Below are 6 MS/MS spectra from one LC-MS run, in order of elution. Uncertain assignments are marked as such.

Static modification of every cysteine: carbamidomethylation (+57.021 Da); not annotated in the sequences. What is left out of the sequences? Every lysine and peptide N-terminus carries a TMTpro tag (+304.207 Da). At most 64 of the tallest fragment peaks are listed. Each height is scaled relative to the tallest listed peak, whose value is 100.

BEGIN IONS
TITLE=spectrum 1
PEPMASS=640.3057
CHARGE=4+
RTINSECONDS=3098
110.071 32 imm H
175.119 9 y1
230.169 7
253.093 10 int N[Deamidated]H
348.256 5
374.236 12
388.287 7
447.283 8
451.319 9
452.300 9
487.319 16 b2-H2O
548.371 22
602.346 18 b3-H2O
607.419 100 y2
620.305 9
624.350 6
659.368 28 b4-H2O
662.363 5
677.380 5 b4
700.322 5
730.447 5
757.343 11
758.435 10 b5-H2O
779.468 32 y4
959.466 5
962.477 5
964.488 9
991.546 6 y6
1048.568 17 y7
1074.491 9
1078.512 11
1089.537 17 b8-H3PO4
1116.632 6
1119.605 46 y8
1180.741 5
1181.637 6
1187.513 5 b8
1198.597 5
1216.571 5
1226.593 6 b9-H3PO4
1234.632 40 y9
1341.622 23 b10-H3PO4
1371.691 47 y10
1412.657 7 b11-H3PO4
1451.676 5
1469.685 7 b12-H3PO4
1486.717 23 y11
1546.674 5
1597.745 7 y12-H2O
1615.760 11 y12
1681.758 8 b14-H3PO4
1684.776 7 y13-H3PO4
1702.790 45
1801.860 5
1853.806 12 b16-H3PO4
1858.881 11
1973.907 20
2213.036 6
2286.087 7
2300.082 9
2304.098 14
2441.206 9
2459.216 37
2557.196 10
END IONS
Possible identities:
#1 SLDGVS[Phospho]EN[Deamidated]HDAGPDGDKR (prob. 0.90)
Modified residues: phosphorylation on S6 and deamidation on N8
Precursor neutral mass: 2557.194 Da

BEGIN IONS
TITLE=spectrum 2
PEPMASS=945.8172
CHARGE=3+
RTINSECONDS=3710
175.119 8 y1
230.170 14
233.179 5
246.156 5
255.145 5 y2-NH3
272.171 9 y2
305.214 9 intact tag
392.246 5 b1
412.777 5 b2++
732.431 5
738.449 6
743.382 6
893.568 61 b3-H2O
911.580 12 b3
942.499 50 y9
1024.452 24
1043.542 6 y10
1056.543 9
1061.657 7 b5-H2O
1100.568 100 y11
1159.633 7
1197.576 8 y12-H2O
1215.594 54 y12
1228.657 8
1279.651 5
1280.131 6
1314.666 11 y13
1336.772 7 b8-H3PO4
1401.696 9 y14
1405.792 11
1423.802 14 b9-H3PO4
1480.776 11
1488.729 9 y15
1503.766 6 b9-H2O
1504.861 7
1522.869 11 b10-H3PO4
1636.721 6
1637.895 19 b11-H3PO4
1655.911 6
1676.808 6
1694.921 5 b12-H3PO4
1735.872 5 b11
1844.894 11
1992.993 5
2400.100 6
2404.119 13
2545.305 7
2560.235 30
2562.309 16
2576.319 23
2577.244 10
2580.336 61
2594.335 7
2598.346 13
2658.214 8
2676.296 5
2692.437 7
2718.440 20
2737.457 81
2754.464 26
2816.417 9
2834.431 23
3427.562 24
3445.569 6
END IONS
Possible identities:
#1 SKSPAST[Phospho]SSVN[Deamidated]GTPGSQLSTPR (prob. 0.90)
Modified residues: phosphorylation on T7 and deamidation on N11
Precursor neutral mass: 2834.430 Da

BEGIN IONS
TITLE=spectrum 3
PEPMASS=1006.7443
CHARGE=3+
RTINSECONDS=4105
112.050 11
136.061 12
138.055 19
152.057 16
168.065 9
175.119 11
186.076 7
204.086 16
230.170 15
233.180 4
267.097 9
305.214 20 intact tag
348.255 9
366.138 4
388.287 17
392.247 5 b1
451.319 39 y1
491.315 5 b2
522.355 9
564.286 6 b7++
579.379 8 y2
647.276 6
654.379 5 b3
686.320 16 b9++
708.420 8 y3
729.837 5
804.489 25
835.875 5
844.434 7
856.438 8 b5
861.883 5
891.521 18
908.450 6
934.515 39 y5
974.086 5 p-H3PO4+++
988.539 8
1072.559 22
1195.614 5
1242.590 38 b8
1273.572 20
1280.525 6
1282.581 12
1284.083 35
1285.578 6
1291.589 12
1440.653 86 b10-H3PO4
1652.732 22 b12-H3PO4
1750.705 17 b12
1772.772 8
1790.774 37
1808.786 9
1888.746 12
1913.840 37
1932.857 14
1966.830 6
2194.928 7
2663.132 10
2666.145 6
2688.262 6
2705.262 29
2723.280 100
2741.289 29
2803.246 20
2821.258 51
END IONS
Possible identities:
#1 SVYSDRDDES[Phospho]PDS[Phospho]S[Phospho]PEEQK (prob. 0.90)
Modified residues: phosphorylation on S10, phosphorylation on S13 and phosphorylation on S14
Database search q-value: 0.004
Precursor neutral mass: 3017.211 Da

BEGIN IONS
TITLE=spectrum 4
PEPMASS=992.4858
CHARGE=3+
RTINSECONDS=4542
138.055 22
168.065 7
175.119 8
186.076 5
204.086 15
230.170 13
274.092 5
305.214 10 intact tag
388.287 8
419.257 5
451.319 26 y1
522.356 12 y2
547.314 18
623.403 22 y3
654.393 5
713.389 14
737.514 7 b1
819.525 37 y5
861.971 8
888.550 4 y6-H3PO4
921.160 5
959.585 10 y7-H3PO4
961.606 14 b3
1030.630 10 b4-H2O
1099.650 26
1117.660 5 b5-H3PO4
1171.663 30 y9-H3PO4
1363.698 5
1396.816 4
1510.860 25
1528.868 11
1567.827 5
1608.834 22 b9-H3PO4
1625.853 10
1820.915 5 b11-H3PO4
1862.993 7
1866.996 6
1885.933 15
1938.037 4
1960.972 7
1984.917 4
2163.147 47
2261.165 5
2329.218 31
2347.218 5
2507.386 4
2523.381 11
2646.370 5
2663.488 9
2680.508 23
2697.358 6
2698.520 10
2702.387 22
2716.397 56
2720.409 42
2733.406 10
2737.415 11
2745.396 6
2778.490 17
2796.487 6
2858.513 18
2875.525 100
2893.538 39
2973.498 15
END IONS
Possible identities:
#1 KSHSS[Phospho]PS[Phospho]LNPDAS[Phospho]PVTAK (prob. 0.55)
#2 KSHS[Phospho]SPS[Phospho]LNPDAS[Phospho]PVTAK (prob. 0.30)
#3 KSHS[Phospho]S[Phospho]PSLNPDAS[Phospho]PVTAK (prob. 0.05)
Precursor neutral mass: 2974.436 Da

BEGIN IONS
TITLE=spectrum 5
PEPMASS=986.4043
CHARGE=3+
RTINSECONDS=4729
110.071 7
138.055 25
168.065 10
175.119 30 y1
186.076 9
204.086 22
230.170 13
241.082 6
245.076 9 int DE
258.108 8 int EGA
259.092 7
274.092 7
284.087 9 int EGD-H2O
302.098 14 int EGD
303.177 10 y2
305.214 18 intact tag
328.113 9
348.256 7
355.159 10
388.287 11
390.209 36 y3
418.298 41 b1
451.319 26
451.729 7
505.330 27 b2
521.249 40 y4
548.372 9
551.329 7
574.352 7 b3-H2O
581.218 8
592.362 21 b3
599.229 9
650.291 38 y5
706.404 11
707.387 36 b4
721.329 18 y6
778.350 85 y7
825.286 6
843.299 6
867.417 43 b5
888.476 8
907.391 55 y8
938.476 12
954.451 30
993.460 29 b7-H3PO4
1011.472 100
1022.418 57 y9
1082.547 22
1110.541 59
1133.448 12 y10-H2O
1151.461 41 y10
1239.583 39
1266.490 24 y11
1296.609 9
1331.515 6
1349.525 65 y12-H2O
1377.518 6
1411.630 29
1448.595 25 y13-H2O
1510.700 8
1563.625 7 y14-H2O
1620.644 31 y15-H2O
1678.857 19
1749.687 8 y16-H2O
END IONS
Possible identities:
#1 LSSN[Deamidated]CS[Phospho]GVEGDVTDEDEGAEMSQR (prob. 0.90)
Modified residues: deamidation on N4 and phosphorylation on S6
Precursor neutral mass: 2956.191 Da

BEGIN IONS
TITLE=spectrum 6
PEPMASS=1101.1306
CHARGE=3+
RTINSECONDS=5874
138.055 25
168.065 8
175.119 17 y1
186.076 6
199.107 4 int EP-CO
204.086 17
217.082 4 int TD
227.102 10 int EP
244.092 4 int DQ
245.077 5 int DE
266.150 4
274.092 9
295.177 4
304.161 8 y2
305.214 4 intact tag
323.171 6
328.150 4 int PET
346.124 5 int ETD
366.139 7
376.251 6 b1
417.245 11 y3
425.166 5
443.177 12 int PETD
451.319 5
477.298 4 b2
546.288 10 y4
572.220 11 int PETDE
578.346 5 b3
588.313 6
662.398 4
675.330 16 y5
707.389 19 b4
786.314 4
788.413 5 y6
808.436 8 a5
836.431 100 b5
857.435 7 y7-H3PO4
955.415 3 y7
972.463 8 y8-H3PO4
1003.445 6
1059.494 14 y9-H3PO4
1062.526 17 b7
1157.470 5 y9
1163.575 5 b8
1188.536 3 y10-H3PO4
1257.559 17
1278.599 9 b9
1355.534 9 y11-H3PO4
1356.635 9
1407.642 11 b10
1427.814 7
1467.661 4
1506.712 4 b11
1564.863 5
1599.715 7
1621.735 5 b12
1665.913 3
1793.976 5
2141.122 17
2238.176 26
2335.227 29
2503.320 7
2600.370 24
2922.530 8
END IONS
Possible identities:
#1 ATTEEPETDEVDQVS[Phospho]ESN[Deamidated]S[Phospho]IEELER (prob. 0.90)
Modified residues: phosphorylation on S15, deamidation on N18 and phosphorylation on S19
Precursor neutral mass: 3300.370 Da

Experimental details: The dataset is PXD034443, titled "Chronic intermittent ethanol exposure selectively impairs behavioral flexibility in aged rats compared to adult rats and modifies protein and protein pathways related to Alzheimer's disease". The sample is from Rattus norvegicus. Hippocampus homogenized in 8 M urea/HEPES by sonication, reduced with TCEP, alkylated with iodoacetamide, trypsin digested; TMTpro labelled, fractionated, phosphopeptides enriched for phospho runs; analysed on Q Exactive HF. Conditions of this sample: material: hippocampus; time: aged (70 weeks old at start); extract: phosphopeptide enrichment; tmt mix: ethanol gavage and water gavage rats; fraction: 11. The proteins had been digested by trypsin. Measured on Q Exactive HF.